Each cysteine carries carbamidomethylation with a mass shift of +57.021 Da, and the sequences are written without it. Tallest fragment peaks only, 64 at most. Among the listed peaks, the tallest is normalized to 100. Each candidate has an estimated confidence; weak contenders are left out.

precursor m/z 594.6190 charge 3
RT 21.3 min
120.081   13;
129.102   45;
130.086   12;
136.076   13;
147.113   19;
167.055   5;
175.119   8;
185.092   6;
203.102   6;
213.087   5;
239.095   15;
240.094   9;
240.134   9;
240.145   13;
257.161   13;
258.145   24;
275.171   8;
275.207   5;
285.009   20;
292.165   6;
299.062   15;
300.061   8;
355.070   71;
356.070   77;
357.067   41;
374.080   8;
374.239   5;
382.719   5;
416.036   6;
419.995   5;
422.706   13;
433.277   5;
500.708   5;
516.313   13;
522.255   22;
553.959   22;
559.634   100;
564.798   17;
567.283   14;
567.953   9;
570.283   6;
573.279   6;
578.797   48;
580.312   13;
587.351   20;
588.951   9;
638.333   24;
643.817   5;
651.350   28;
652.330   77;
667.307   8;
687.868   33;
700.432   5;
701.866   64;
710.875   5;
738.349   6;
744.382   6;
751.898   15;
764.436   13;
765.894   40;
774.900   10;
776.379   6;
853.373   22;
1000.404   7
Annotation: 147.11 -> y1, 275.21 -> y2, 433.28 -> y4, 580.31 -> y5, 651.35 -> y6, 764.44 -> y7, 382.72 -> y7++, 776.38 -> y13++, 522.26 -> b4, 129.10 -> y1-H2O, 130.09 -> y1-NH3, 516.31 -> y5-CH4SO, 587.35 -> y6-CH4SO, 700.43 -> y7-CH4SO, 744.38 -> y13-CH4SO++, 213.09 -> b2-H2O, 667.31 -> b5-H2O, 738.35 -> b6-H2O, 853.37 -> b7-H2O, 1000.40 -> b8-H2O, 500.71 -> b8-H2O++, 203.10 -> a2, 136.08 -> imm. Y
Peptide call: ETYKYADM[+15.9949]LAM[+15.9949]SAKK
Match probability: 99%
Molecular formula: C77H124N18O26S2
Theoretical neutral mass: 1780.8376 Da
Error: -1.3 ppm
Bonds covered: 8 of 14
Protein's organism: Escherichia coli
Observed mass: 1780.835 Da
Order not fixed by the main ion series: E1-T2, Y3-K4, Y5-M8, S12-A13

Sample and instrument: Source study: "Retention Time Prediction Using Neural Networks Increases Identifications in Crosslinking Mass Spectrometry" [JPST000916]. Taxon: Escherichia coli. The study develops a neural network (xiRT) to predict chromatographic retention times of crosslinked peptides and uses them to rescore crosslink identifications. Data come from a DSS-crosslinked E. coli lysate separated by SEC, SCX, hSAX and reversed-phase chromatography, and from a crosslinked Fanconi anaemia monoubiquitin ligase complex separated by SCX and reversed phase. E. coli K-12 lysate SEC-fractionated, crosslinked with DSS, pooled, reduced/alkylated, LysC/trypsin digested, SCX and hSAX fractionated; nano-RP C18 50 cm LC, Q Exactive HF (or Fusion Lumos), top10 stepped-HCD, precursors z=3-6. Experimental condition: material: Fanconi anaemia monoubiquitin ligase complex; extract: SCX fractionation; fraction: SCX 25 to 28. The protein sample was treated with trypsin for digestion.